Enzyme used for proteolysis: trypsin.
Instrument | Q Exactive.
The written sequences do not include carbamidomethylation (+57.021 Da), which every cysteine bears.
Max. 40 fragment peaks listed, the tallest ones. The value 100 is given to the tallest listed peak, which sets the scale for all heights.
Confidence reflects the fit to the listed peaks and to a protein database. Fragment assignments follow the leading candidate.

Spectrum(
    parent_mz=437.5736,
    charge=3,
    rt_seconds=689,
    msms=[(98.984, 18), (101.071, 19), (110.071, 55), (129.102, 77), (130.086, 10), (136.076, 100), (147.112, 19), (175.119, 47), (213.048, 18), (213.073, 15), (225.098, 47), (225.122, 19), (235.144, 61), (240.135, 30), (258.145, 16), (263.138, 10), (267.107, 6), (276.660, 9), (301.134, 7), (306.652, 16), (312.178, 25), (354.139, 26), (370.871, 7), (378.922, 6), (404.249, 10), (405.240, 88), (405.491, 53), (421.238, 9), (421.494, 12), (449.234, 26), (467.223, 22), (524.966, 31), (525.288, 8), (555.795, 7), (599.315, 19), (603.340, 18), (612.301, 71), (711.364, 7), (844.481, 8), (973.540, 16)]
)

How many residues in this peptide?
11 amino acid residues.

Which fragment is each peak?
129.102 y1-H2O; 110.071 imm H; 467.223 b4; 101.071 imm Q; 147.112 y1; 599.315 y10^2; 603.340 y5; 258.145 y2-H2O; 973.540 y8; 404.249 y3; 130.086 y1-NH3; 844.481 y7; 555.795 y9^2

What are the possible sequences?
ISHELQAQKEK
Match probability: 99%